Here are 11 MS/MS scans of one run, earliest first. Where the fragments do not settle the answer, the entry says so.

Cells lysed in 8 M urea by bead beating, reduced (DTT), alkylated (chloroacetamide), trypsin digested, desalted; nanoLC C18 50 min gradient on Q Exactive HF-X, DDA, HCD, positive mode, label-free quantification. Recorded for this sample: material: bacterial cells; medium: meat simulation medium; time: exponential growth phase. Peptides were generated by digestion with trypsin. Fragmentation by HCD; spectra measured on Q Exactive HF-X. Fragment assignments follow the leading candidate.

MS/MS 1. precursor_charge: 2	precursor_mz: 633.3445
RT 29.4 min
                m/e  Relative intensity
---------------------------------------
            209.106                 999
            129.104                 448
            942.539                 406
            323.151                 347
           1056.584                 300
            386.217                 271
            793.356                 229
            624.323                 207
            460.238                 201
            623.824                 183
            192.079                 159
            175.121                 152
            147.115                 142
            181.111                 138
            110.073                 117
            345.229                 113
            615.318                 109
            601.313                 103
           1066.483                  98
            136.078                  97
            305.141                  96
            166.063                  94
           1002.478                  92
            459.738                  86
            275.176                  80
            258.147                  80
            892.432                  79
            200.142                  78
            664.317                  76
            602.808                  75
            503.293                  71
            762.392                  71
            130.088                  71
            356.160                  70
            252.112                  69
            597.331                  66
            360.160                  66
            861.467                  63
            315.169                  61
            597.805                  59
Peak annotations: 147.115: y1 +K; 275.176: y2 +Q; 503.293: y4 +VE; 942.539: y8; 1056.584: y9 +N; 597.331: y10++ +H; 209.106: b2 +AH; 323.151: b3 +N; 861.467: b8; 129.104: y1-H2O; 130.088: y1-NH3; 258.147: y2-NH3; 305.141: b3-H2O; 181.111: a2; 252.112: internal HN; 110.073: H immonium
Assignment: AHNPTQLVEQK with an M+1 precursor 99%
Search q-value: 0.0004; From protein: Exodeoxyribonuclease 7 large subunit (xseA, A0A2R8A1P5); Precursor neutral mass: 1264.674 Da (M+1 peak)

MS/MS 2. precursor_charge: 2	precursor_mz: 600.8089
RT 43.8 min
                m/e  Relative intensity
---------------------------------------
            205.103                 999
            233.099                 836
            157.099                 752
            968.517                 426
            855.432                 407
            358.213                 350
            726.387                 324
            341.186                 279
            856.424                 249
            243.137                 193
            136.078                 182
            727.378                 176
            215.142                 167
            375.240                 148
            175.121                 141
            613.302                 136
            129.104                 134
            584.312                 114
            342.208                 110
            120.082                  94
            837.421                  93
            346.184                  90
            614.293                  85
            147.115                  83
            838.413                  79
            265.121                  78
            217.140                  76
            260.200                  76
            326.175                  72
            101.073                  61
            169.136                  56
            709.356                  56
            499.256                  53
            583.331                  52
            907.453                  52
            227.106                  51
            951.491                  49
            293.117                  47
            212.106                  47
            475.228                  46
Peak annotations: 147.115: y1 +K; 358.213: y3 +PN; 613.302: y6 +D[Dehydrated]GT; 726.387: y7 +L; 855.432: y8 +E; 968.517: y9 +I; 233.099: b2 +TM; 346.184: b3 +I; 475.228: b4 +E; 129.104: y1-H2O; 341.186: y3-NH3; 499.256: y5-NH3; 709.356: y7-NH3; 837.421: y8-H2O; 838.413: y8-NH3; 951.491: y9-NH3; 205.103: a2; 212.106: internal PN; 215.142: internal IE-CO; 243.137: internal IE
Assignment: TMIELD[Dehydrated]GTPNK 55% / TMIELDGT[Dehydrated]PNK 35%
Precursor neutral mass: 1199.603 Da

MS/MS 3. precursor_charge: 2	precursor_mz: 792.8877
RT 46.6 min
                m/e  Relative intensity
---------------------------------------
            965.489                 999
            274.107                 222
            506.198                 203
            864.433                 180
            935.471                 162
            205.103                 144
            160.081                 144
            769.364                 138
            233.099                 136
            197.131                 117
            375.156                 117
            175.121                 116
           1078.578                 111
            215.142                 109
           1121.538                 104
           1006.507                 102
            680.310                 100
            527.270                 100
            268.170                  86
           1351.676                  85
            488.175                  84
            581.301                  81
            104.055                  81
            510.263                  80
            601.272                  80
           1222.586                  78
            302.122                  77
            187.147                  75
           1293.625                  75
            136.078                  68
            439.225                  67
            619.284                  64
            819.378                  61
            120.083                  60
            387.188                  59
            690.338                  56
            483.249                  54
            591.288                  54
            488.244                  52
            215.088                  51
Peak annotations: 439.225: y3 +YEK; 510.263: y4 +A; 581.301: y5 +A; 769.364: y7 +GM; 965.489: y9 +PV; 483.249: y9++; 1078.578: y10 +I; 1351.676: y13 +SGE; 233.099: b2 +MT; 506.198: b5 +SGE; 619.284: b6 +I; 215.088: b2-H2O; 302.122: b3-H2O; 601.272: b6-H2O; 205.103: a2; 591.288: a6; 197.131: internal PV; 274.107: internal SGE; 375.156: internal TSGE; 527.270: internal PVGMAA; 104.055: M immonium; 136.078: Y immonium
Assignment: MTSGEIPVGMAAYEK with an M+1 precursor 99%
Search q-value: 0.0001; Precursor neutral mass: 1583.761 Da (M+1 peak)

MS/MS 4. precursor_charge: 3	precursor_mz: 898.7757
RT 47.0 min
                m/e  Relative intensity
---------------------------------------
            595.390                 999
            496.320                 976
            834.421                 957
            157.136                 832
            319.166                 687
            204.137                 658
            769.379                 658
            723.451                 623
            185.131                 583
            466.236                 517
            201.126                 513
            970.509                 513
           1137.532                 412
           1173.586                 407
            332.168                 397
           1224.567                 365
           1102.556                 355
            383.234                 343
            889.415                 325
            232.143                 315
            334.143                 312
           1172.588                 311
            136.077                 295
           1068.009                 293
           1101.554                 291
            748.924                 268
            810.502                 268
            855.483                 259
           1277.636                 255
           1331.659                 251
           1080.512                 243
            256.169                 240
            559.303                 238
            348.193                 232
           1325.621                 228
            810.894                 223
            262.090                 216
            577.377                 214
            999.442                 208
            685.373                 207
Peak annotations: no assignments
Assignment: no confident match
Precursor neutral mass: 2693.305 Da

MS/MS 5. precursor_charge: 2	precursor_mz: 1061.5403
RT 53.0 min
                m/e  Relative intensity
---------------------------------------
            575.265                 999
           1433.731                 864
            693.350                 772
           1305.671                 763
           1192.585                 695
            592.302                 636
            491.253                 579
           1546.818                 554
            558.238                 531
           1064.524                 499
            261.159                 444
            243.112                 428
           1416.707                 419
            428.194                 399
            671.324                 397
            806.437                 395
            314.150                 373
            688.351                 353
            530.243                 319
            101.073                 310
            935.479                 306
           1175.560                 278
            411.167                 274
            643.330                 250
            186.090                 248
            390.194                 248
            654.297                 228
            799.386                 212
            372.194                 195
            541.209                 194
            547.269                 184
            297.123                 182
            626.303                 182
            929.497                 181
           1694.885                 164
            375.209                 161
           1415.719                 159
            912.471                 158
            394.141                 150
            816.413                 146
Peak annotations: 261.159: y2 +NK; 491.253: y4 +TE; 592.302: y5 +T; 693.350: y6 +T; 806.437: y7 +L; 935.479: y8 +E; 1064.524: y9 +E; 1192.585: y10 +Q; 1305.671: y11 +L; 1433.731: y12 +Q; 1546.818: y13 +I; 186.090: b2 +AN; 314.150: b3 +Q; 428.194: b4 +N; 575.265: b5 +F; 688.351: b6 +I; 816.413: b7 +Q; 929.497: b8 +L; 372.194: y3-H2O; 1175.560: y10-NH3; 1415.719: y12-H2O; 1416.707: y12-NH3; 297.123: b3-NH3; 411.167: b4-NH3; 558.238: b5-NH3; 671.324: b6-NH3; 799.386: b7-NH3; 912.471: b8-NH3; 547.269: a5; 243.112: internal NQ; 375.209: internal NFI; 101.073: Q immonium
Assignment: ANQNFIQLQEELTTTENK with an M+1 precursor 99%
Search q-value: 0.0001; From protein: LemA family protein (CKN69_08960, A0A2R7ZW57); Precursor neutral mass: 2121.066 Da (M+1 peak)

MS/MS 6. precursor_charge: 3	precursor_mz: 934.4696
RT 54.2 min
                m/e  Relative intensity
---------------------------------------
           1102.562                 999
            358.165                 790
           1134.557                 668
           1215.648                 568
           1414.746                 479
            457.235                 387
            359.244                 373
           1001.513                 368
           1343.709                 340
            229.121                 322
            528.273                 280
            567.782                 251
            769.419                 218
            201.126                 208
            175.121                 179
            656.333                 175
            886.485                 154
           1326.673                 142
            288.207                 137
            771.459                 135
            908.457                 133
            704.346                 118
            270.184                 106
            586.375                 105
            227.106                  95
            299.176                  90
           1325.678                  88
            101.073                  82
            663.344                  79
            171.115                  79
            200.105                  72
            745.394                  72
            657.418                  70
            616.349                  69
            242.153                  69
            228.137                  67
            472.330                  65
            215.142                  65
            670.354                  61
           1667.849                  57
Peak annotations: 175.121: y1 +R; 288.207: y2 +I; 616.349: y5 +EAQ; 745.394: y6 +E; 908.457: y7 +Y; 1134.557: y9 +PE; 567.782: y9++; 171.115: b2 +LG; 270.184: b3 +V; 704.346: b13-H2O++; 228.137: internal GVA; 101.073: Q immonium
Assignment: LGVAGEWDHPYVTLQPEYEEAQIR with an M+1 precursor 85%
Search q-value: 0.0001; From protein: Isoleucine--tRNA ligase (ileS, A0AAW8R899); Precursor neutral mass: 2800.387 Da (M+1 peak)

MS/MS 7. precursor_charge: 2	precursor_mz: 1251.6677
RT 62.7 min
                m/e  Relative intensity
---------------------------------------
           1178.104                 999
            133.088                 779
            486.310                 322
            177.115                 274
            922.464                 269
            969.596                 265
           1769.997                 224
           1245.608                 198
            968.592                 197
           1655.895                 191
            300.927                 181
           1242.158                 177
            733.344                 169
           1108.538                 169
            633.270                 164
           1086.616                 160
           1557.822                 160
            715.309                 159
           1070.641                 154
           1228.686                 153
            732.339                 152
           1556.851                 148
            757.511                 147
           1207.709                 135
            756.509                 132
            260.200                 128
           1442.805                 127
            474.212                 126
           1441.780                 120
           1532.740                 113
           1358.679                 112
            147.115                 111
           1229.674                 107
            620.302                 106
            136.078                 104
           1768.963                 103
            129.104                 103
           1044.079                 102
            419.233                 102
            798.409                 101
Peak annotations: 147.115: y1 +K; 260.200: y2 +L; 756.509: y7; 968.592: y9 +PD; 633.270: b6; 732.339: b7 +V; 129.104: y1-H2O; 715.309: b7-NH3; 136.078: Y immonium; 733.344: b7 M+1; 757.511: y7 M+1; 969.596: y9 M+1
Assignment: GNQDFAVIVDYAHTPDGLLNVLK with an M+3 precursor 70% / GNQDFAVIVDYAHTPDGLLN[Deamidated]VLK with an M+2 precursor 20%
From protein: UDP-N-acetylmuramoyl-L-alanyl-D-glutamate--2,6-diaminopimelate ligase (murE, A0AAW8RCS5); Precursor neutral mass: 2501.321 Da (M+3 peak)

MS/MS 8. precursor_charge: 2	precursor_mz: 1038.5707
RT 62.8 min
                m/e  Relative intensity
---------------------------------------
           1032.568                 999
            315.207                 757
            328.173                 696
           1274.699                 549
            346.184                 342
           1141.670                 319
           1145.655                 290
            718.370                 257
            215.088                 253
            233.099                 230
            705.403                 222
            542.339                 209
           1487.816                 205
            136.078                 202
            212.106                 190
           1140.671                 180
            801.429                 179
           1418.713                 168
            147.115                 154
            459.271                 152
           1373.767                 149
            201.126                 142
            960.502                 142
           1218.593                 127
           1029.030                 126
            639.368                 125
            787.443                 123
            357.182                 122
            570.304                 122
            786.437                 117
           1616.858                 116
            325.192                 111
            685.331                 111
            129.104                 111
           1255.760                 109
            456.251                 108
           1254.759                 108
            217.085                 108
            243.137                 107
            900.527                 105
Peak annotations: 147.115: y1 +K; 315.207: y3 +PA; 542.339: y6 +GGI; 705.403: y7 +Y; 1032.568: y10 +PMV; 1145.655: y11 +L; 1274.699: y12 +E; 1373.767: y13 +V; 1487.816: y14 +N; 1616.858: y15 +E; 233.099: b2 +MT; 346.184: b3 +I; 459.271: b4 +L; 801.429: b7 +ENV; 129.104: y1-H2O; 201.126: y2-NH3; 787.443: y8-NH3; 215.088: b2-H2O; 328.173: b3-H2O; 570.304: b5-H2O; 685.331: b6-NH3; 243.137: internal LE; 325.192: internal GGIP; 357.182: internal LEN; 456.251: internal LENV; 136.078: Y immonium
Assignment: MTILENVELPMVYGGIPAK with an M+1 precursor 99%
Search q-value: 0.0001; From protein: ABC transporter ATP-binding protein (CKN69_05955, A0A4R9CIH6); Precursor neutral mass: 2075.127 Da (M+1 peak)

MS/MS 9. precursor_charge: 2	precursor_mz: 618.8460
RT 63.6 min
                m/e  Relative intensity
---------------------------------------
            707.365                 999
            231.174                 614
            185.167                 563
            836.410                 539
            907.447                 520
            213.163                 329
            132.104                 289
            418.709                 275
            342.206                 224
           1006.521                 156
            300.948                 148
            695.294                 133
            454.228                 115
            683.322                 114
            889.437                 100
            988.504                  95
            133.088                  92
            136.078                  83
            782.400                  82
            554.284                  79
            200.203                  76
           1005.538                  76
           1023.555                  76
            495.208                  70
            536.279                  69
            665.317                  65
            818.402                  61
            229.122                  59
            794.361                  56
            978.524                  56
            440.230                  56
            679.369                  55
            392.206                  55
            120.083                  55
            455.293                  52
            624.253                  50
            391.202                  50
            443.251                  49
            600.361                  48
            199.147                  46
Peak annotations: 132.104: y1 +I; 231.174: y2 +V; 683.322: y6; 782.400: y7 +V; 213.163: b2 +LV; 342.206: b3 +E; 455.293: b4 +I; 707.365: b6 +VE[Cation:Al]; 836.410: b7 +E; 907.447: b8 +A; 1006.521: b9 +V; 665.317: y6-H2O; 818.402: b7-H2O; 889.437: b8-H2O; 988.504: b9-H2O; 185.167: a2; 679.369: a6; 978.524: a9; 199.147: internal VV; 229.122: internal VE; 495.208: internal EIVE[Cation:Al]
Assignment: LVEIVEEAVVI with an aluminium ion in place of three protons (+23.958 Da); the site is not settled 90%
From protein: Small ribosomal subunit protein uS17 (rpsQ, A0A2R7ZTT8); Precursor neutral mass: 1235.677 Da

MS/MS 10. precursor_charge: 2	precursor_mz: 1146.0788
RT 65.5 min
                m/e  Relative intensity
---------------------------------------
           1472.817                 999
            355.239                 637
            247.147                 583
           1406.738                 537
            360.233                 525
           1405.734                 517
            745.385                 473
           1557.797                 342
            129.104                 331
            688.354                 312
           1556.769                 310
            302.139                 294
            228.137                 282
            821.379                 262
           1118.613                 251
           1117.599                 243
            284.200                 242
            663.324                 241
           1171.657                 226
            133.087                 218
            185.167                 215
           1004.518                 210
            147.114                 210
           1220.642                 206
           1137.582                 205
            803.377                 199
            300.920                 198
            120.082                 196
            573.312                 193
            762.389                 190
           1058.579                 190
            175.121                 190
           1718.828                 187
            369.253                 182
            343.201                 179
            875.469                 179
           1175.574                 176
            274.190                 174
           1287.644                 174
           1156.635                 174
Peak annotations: 175.121: y1 +R; 274.190: y2 +V; 663.324: y5 +EME; 762.389: y6 +V; 875.469: y7 +L; 1004.518: y8 +E; 1117.599: y9 +L; 1718.828: y14; 343.201: b3 +KVD; 573.312: b5 +MV; 803.377: b7 +DD
Assignment: KVDMVDDEELLELVEMEVR 99%
Precursor mass error: +15.6 ppm; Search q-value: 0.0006; Precursor neutral mass: 2290.143 Da; Specificity: one end was not made by the enzyme

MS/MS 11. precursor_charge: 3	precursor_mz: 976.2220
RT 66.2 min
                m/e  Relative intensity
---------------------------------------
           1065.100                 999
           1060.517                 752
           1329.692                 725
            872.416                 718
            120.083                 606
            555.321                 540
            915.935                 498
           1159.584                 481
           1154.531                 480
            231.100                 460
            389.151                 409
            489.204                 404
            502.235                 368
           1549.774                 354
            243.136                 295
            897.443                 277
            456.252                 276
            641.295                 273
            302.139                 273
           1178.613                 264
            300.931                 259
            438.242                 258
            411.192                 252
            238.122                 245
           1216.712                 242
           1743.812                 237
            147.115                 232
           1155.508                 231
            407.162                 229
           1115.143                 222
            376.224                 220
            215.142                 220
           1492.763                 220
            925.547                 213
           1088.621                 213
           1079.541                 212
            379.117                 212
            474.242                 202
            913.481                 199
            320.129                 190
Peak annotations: 147.115: y1 +K; 1216.712: y11; 1065.100: y19++; 243.136: b2 +IE; 215.142: a2; 120.083: F immonium
Assignment: IEPSASLVPFEDPTLLWINSGVATLKK with an M+1 precursor 25%
Precursor neutral mass: 2925.644 Da (M+1 peak)